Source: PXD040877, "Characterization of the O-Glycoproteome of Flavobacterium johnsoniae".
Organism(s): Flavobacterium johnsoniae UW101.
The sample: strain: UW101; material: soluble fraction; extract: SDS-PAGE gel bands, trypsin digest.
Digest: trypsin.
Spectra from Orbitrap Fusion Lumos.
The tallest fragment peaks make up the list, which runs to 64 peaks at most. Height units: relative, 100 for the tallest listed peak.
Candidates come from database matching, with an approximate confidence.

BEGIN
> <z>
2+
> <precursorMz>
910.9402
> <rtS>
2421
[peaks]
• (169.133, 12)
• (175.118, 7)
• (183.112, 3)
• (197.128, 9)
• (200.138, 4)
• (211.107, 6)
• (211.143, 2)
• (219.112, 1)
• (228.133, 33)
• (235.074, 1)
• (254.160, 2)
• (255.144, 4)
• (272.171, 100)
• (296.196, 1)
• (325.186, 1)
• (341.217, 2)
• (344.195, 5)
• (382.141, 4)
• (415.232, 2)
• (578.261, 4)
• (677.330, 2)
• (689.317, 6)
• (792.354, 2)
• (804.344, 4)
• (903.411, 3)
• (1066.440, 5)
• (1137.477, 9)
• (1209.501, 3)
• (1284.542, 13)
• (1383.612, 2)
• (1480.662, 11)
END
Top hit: LNIPVFAM(diox)VDTNSDPR (confidence 0.90)
Modifications: dioxidation on M8 | Molecular formula: C78H125N21O27S | Matched intensity: 96% | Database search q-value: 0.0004 | Protein match: Small ribosomal subunit protein uS2 (rpsB, A5FJG9) | Position in protein: 180-195 | Organism: Flavobacterium johnsoniae | Residues whose order the peaks leave open: L1-N2, T11-D14
Labelled peaks: y1 = 175.118, y2 = 272.171, y6 = 689.317, y7 = 804.344, y8 = 903.411, y9 = 1066.440, y10 = 1137.477, y11 = 1284.542, y12 = 1383.612, y13 = 1480.662, b2 = 228.133, b3 = 341.217, y2-18 = 254.160, y2-17 = 255.144, b2-17 = 211.107, a2 = 200.138, internal PV-28 = 169.133, internal PV = 197.128, internal IP = 211.143, internal FA = 219.112, internal AM(diox) = 235.074, internal NIP = 325.186, internal PVF = 344.195, internal FAM(diox) = 382.141, internal PVFA = 415.232, internal PVFAM(diox) = 578.261, internal PVFAM(diox)V = 677.330